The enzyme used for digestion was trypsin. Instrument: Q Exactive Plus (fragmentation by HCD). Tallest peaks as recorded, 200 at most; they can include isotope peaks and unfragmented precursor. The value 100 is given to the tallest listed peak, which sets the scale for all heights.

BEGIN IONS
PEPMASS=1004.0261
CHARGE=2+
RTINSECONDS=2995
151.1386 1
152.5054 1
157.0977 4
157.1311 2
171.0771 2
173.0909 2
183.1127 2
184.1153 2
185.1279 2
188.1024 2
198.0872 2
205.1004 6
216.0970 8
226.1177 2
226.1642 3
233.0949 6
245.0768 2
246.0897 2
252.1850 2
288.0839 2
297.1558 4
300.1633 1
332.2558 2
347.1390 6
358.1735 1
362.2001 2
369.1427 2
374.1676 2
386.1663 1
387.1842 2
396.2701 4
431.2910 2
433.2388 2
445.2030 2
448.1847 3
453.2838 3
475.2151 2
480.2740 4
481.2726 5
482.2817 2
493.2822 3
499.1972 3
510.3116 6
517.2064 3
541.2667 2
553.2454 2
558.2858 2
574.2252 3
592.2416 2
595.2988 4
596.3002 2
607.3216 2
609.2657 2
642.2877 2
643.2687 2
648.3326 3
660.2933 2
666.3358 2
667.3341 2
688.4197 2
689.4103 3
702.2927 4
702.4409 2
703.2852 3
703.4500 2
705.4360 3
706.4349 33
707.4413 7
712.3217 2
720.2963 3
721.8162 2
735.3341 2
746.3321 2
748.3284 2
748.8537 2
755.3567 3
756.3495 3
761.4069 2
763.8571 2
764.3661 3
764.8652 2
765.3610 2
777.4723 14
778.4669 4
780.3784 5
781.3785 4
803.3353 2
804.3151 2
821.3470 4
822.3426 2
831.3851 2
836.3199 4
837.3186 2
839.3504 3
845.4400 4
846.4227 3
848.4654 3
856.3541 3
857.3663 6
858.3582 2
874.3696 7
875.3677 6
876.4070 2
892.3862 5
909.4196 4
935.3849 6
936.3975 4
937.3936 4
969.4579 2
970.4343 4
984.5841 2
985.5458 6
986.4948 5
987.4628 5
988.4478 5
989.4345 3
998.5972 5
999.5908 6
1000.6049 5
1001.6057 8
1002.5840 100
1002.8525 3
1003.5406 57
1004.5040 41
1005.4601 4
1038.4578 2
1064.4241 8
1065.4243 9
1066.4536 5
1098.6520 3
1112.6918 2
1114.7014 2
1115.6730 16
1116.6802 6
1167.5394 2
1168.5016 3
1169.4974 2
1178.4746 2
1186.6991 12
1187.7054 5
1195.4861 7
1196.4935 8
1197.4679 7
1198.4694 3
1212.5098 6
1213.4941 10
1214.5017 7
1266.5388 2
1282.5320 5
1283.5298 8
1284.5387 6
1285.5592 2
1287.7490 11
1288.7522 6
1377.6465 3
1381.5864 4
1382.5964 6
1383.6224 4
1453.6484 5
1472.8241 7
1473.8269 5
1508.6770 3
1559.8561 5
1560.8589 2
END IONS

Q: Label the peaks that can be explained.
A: internal TA (173.0909) | internal AL (185.1279) | internal NT-CO (188.1024) | internal NT-H2O (198.0872) | a2 (205.1004) | internal NT (216.0970) | internal PQ (226.1177) | y2 (226.1642) | b2 (233.0949) | internal MN (246.0897) | internal PQA (297.1558) | b3 (347.1390) | internal GQTA (358.1735) | internal TSGQ (374.1676) | y4 (396.2701) | b4 (448.1847) | y5-NH3 (493.2822) | y5 (510.3116) | b5-H2O (517.2064) | b6-H2O (574.2252) | b6 (592.2416) | internal PQAPVN (607.3216) | y7-NH3 (689.4103) | b7-H2O (702.2927) | y7 (706.4349) | y7 isotope (707.4413) | b7 (720.2963) | y8 (777.4723) | b8-H2O (803.3353) | b8-NH3 (804.3151) | b8 (821.3470) | b9-H2O (874.3696) | b9-H2O isotope (875.3677) | b9 (892.3862) | y10-NH3 (985.5458) | b10-H2O (987.4628) | b10-NH3 (988.4478) | y11-NH3 (1098.6520) | y11 (1115.6730) | y11 isotope (1116.6802) | y12 (1186.6991) | y12 isotope (1187.7054) | y13 (1287.7490) | y13 isotope (1288.7522) | y15 (1472.8241) | y15 isotope (1473.8269) | y16 (1559.8561) | y16 isotope (1560.8589)

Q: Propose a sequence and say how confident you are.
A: TMNTSGQTALPQAPVNGLAK[Label:13C(6)15N(2)]
Estimated confidence: 99%
Close rivals: nothing close

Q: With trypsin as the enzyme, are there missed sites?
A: No missed sites.

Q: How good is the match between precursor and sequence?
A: Against the calculated m/z of 1004.0246, the error is +1.5 ppm.

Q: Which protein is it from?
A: KAT8 regulatory NSL complex subunit 1 (KANSL1, Q7Z3B3), residues 140 to 159.